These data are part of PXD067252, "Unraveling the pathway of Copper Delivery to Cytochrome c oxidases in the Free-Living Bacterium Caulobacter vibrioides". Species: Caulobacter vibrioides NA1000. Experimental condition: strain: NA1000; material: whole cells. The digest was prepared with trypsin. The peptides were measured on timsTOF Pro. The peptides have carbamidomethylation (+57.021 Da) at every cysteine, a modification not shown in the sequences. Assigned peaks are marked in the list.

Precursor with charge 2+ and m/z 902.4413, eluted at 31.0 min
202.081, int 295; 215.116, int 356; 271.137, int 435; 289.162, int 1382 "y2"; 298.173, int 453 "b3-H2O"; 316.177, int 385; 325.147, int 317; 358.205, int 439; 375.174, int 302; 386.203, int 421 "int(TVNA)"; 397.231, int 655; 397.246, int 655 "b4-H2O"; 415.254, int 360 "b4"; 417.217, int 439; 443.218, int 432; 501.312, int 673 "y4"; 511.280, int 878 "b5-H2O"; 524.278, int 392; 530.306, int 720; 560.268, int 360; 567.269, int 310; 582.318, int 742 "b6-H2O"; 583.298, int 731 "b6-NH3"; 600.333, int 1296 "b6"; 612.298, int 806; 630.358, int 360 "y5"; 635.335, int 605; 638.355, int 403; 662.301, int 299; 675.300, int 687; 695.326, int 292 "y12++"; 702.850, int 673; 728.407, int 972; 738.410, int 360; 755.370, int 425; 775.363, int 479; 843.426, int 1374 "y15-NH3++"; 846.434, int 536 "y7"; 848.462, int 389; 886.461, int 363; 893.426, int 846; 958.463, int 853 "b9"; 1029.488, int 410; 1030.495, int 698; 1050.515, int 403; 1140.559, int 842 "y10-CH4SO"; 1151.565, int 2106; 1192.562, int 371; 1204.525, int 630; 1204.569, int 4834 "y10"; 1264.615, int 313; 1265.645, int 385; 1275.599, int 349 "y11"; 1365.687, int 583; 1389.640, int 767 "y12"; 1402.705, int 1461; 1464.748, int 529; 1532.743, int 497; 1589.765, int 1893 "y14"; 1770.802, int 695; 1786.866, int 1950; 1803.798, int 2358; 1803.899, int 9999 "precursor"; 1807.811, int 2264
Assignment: TLTVNAPM(+15.99)NSEELVNR, 0.90
Modifications: oxidation on M8
Formula: C74H126N22O28S
Explained intensity: 51%
Protein match: ATP-dependent zinc metalloprotease FtsH (ftsH, B8H444)
Residues: 67-82
Species: Caulobacter vibrioides
Order taken from the database: T1-L2, T3-V4, P7-N9, S10-E11, L13-V14, N15-R16
Likely interfering peptide: ANSEPLYADDPTLAGNR, charge 2, m/z 902.43; its peaks: y4 417.217, y5 530.306, b6 612.298, y7 728.407, b7 775.363, y10 1029.488, y11 1192.562